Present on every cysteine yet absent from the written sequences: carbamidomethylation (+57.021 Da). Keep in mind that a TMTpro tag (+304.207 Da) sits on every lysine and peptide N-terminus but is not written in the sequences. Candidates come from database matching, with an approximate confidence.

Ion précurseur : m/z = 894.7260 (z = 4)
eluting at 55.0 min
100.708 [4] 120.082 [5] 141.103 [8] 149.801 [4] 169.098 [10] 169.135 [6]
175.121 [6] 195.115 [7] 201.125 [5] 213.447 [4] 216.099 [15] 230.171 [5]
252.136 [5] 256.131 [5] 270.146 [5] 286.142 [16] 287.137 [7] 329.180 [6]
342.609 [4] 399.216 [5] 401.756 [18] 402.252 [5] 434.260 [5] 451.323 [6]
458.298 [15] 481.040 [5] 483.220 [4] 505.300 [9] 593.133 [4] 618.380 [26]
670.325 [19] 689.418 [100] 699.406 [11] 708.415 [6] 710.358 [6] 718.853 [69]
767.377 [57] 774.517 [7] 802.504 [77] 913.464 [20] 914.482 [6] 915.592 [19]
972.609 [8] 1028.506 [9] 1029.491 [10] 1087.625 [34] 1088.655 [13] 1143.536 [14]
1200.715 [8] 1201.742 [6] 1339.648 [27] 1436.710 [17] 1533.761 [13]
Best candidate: EALAIIGDINTATVSTPAPPPVDDSWLQHSR [99%]
Formula: C152[13C]7H252N40[15N]2O51
Explained intensity: 79%
Bonds covered: 17 of 30
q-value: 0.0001
Source protein: Dynamin-3 (Dnm3, Q8BZ98)
Location: 731-761
Protein's organism: Mus musculus
Residues the ladder does not order: N10-A18, P21-V22, S25-Q28, H29-S30
Peak identities:
100.708 [4] [?] 120.082 [5] [?] 141.103 [8] [internal PA-CO] 149.801 [4] [?] 169.098 [10] [internal PA] 169.135 [6] [?]
175.121 [6] [y1] 195.115 [7] [internal PP] 201.125 [5] [internal TV] 213.447 [4] [?] 216.099 [15] [internal NT] 230.171 [5] [?]
252.136 [5] [internal TPA-H2O] 256.131 [5] [?] 270.146 [5] [internal TPA] 286.142 [16] [internal IGD] 287.137 [7] [internal NTA] 329.180 [6] [?]
342.609 [4] [?] 399.216 [5] [y3] 401.756 [18] [?] 402.252 [5] [?] 434.260 [5] [b1] 451.323 [6] [?]
458.298 [15] [?] 481.040 [5] [?] 483.220 [4] [?] 505.300 [9] [b2] 593.133 [4] [?] 618.380 [26] [b3]
670.325 [19] [y11 2+] 689.418 [100] [b4] 699.406 [11] [?] 708.415 [6] [?] 710.358 [6] [?] 718.853 [69] [y12 2+]
767.377 [57] [y13 2+] 774.517 [7] [?] 802.504 [77] [b5] 913.464 [20] [y7] 914.482 [6] [?] 915.592 [19] [b6]
972.609 [8] [b7] 1028.506 [9] [y8] 1029.491 [10] [?] 1087.625 [34] [b8] 1088.655 [13] [?] 1143.536 [14] [y9]
1200.715 [8] [b9] 1201.742 [6] [?] 1339.648 [27] [y11] 1436.710 [17] [y12] 1533.761 [13] [y13]

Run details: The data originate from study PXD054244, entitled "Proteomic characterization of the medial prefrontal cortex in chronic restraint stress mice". The sample was prepared from Mus musculus. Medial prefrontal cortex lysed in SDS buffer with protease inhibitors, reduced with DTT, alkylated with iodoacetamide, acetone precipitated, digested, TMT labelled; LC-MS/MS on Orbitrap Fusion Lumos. Digestion enzyme: trypsin. Spectrometer: Orbitrap Fusion Lumos.